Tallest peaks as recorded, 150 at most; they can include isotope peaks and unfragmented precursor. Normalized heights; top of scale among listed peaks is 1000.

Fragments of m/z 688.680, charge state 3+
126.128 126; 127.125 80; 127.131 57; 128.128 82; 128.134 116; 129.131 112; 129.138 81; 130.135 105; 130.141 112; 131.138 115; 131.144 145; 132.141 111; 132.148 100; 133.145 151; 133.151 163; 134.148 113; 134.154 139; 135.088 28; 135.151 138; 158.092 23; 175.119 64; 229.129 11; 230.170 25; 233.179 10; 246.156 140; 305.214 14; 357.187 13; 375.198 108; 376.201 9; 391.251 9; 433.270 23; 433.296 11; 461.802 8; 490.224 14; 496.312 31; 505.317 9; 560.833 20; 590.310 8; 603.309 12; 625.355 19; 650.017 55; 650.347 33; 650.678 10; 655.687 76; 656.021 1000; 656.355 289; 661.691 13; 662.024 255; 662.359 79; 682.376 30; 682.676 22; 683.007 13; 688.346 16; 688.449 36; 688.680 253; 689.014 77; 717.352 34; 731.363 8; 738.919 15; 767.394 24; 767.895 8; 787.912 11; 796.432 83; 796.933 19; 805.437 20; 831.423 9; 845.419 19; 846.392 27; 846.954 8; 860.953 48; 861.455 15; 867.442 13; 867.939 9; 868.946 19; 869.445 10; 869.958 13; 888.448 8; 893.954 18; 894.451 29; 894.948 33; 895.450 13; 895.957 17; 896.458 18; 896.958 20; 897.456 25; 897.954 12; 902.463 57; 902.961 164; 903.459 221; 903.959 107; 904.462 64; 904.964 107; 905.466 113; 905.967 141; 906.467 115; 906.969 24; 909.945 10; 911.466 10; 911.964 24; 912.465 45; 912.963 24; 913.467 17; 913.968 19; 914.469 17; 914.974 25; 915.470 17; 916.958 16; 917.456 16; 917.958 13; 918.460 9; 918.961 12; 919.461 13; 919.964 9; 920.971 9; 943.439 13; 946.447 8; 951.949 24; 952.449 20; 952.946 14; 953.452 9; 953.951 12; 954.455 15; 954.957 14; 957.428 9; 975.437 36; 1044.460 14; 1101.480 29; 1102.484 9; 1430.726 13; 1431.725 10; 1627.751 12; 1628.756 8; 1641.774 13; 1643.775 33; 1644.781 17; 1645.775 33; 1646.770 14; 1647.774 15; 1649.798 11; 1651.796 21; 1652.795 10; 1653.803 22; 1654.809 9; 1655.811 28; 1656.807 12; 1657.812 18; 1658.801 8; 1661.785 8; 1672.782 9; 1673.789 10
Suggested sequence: (+304.21)-QK(+304.21)GS(+79.97)EENLDEAR (prob. 99%)
Modifications: a TMTpro tag on the N-terminus, a TMTpro tag on K2 and phosphorylation on S4
Calculated monoisotopic mass: 2063.0182 Da
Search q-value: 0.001
Protein: Alpha-adducin (ADD1, P35611)
Protein positions: 583-594
Order not shown by the fragments: K2-G3
Fragment ions: reporter (126.128), reporter (127.125), reporter (127.131), reporter (128.128), reporter (128.134), reporter (129.131), reporter (129.138), reporter (130.135), reporter (130.141), reporter (131.138), reporter (131.144), reporter (132.141), reporter (132.148), reporter (133.145), reporter (133.151), reporter (134.148), reporter (134.154), reporter (135.151), y1-NH3 (158.092), y1 (175.119), y2-NH3 (229.129), y2 (246.156), whole tag (305.214), y3-H2O (357.187), y3 (375.198), y3 iso1 (376.201), b1 (433.270), b3^2 (461.802), y4 (490.224), b4-H3PO4^2 (496.312), b5-H3PO4^2 (560.833), y5 (603.309), b6-H3PO4^2 (625.355), prec-H3PO4^3 (656.021), prec-H3PO4^3 iso1 (656.355), b7-H3PO4^2 (682.376), prec-H2O^3 (682.676), prec-H2O^3 iso1 (683.007), prec^3 (688.680), prec^3 iso1 (689.014), y6 (717.352), b7^2 (731.363), b8-H3PO4^2 (738.919), y11-H3PO4^2 (767.394), y11-H3PO4^2 iso1 (767.895), b8^2 (787.912), b9-H3PO4^2 (796.432), b9-H3PO4^2 iso1 (796.933), b9^2 (845.419), y7 (846.392), b10-H3PO4^2 (860.953), b10-H3PO4^2 iso1 (861.455), b10^2 (909.945), y8-H2O (957.428), y8 (975.437), y9-H3PO4 (1044.460), y10-H3PO4 (1101.480), y10-H3PO4 iso1 (1102.484)

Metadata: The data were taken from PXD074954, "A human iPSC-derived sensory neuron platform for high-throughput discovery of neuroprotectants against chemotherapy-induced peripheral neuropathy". organism=Homo sapiens. Recorded for this sample: run type: fraction series; extract: Fe-NTA phosphopeptide enrichment; fraction: 4. The digesting enzyme was trypsin. How were the spectra acquired? On Orbitrap Ascend, using HCD.